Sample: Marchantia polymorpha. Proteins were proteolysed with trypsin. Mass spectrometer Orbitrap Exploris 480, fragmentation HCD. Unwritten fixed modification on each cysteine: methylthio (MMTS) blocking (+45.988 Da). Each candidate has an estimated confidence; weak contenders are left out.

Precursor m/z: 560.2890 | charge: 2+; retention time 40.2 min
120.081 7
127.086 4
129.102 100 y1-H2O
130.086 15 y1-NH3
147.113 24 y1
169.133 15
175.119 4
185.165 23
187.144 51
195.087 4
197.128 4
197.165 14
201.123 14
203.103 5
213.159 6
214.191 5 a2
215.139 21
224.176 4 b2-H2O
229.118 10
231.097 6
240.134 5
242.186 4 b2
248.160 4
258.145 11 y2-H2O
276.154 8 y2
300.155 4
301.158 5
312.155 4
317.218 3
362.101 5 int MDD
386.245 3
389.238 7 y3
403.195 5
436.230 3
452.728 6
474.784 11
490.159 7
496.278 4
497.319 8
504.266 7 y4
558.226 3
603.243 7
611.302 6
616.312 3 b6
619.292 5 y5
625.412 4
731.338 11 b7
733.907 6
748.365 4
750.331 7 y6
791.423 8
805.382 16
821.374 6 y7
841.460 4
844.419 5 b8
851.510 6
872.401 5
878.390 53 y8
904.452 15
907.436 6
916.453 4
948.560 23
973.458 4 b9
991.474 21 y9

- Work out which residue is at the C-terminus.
  Residue: lysine (K).

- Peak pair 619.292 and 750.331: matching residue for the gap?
  Between the peaks lies a gap of 131.039, matching methionine (M), for which the residue mass is 131.040.

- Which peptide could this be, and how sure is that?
  KIGAMDDIEK - 99%

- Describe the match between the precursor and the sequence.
  Computed m/z 560.2894, giving -0.6 ppm error.

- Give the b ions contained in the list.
  b2, b6, b7, b8 and b9.

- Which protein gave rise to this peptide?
  Large ribosomal subunit protein uL4 C-terminal domain-containing protein (AXG93_2779s1090, A0A176W4M1), residues 174 to 183.